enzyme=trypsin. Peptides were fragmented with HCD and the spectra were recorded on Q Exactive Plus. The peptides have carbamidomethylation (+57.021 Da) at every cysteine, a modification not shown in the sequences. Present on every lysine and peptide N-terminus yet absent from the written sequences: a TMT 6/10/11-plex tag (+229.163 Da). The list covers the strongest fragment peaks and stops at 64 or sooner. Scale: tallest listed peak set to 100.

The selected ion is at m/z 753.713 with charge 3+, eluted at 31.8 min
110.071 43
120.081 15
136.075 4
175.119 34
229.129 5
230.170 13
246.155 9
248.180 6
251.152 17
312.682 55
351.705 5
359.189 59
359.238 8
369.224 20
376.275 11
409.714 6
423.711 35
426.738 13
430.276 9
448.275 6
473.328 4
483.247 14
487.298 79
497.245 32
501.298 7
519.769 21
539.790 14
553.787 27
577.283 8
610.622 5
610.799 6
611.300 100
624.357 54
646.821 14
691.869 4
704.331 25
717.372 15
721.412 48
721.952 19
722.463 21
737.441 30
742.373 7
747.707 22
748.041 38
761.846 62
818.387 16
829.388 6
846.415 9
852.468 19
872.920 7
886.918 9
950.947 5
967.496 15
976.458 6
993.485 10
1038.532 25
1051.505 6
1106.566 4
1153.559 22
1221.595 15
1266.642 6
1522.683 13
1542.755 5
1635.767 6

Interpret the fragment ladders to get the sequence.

A precursor at m/z 753.713 with charge 3+ means a neutral mass of 2258.117 Da.

The y ladder begins at 19.018 (water plus a proton) and is read from the C-terminus:
y1 175.119: +156.101 = R
y2 246.155: +71.036 = A
y3 359.238: +113.083 = L/I
y4 430.276: +71.038 = A
y5 487.298: +57.022 = G
y6 624.357: +137.059 = H
y7 737.441: +113.084 = L/I
y8 852.468: +115.027 = D
y9 967.496: +115.028 = D
y10 1038.532: +71.036 = A
y11 1153.559: +115.027 = D
y12 1266.642: +113.083 = L/I
y14 1542.755: +276.113 = tentatively E + F, order unknown
MH+ exceeds the last y ion by 716.37, corresponding to a stretch that the mass alone does not identify

The b series is read from the N-terminus and starts from a proton (1.007):
b2 501.298: +500.291 = tentatively D + R, after taking off the terminal +229.16, order unknown
b4 717.372: +216.074 = tentatively D + T, or E + S, order unknown
b5 846.415: +129.043 = E
b6 993.485: +147.070 = F
b7 1106.566: +113.081 = L/I
b8 1221.595: +115.029 = D
b ion 1522.683: +301.088 = tentatively D + W, order unknown
b ion 1635.767: +113.084 = L/I

That gives [500.291][216.074]EFLDADDLHGALAR; these steps do not settle the rest. Mass does not tell L from I, so L stands for either.

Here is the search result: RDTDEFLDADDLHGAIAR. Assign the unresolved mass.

500.291 = [TMT6plex]-RD (calculated 500.291)
216.074 = TD (calculated 216.075)
Peptide mass: 2258.113 Da (calculated).

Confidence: 99%
Matched peaks: imm. H (110.071) | imm. F (120.081) | y1 (175.119) | y2-NH3 (229.129) | intact tag (230.170) | y2 (246.155) | b2++ (251.152) | y6++ (312.682) | b4++ (359.189) | y3 (359.238) | y7++ (369.224) | b5++ (423.711) | y8++ (426.738) | y4 (430.276) | y5 (487.298) | b6++ (497.245) | b2 (501.298) | y10++ (519.769) | b7++ (553.787) | y11++ (577.283) | b8++ (611.300) | y6 (624.357) | b9++ (646.821) | b10++ (704.331) | b4 (717.372) | y7 (737.441) | p-H2O+++ (747.707) | p-NH3+++ (748.041) | b11++ (761.846) | b12++ (818.387) | y15++ (829.388) | b5 (846.415) | y8 (852.468) | b13++ (886.918) | b15++ (950.947) | y9 (967.496) | b6-NH3 (976.458) | b6 (993.485) | y10 (1038.532) | b7 (1106.566) | y11 (1153.559) | b8 (1221.595) | y12 (1266.642) | b11 (1522.683) | y14 (1542.755) | b12 (1635.767)